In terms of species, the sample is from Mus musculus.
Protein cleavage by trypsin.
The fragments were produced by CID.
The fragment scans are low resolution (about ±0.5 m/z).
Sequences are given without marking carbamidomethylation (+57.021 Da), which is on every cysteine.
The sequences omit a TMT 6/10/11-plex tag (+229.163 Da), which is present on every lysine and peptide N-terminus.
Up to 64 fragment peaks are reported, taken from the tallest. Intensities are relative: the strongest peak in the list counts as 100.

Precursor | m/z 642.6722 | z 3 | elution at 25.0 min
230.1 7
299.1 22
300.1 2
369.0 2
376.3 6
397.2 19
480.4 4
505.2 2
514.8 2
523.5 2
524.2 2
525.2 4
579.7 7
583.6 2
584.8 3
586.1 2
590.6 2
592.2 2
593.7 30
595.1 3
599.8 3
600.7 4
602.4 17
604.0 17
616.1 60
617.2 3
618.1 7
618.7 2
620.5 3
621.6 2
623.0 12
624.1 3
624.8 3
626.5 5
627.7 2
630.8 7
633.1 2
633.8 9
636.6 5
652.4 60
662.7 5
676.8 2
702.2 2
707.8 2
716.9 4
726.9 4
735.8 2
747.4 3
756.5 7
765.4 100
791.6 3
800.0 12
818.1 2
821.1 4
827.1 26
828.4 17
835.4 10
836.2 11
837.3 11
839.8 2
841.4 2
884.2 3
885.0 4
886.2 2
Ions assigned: 376.3 (y1+ +K), 602.4 (y3+ +PE), 604.0 (y6++ +CSK), 652.4 (y7++ +P), 716.9 (y8++ +E), 765.4 (y9++ +P), 397.2 (b1+ +S[Phospho]), 623.0 (b3+ +PE), 525.2 (b3-H3PO4+), 726.9 (b9-H3PO4++), 624.1 (b3+ iso1)
Peptide candidates:
- S[Phospho]PEPCSKPEK, probability 99%
Modifications: phosphorylation on S1; Precursor error: +0.5 ppm; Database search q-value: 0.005; Source protein: Btk-PH-domain binding protein (Mllt1, Q9ERL0); Protein positions: 463-472; Order not shown by the fragments: C5-K7, P8-E9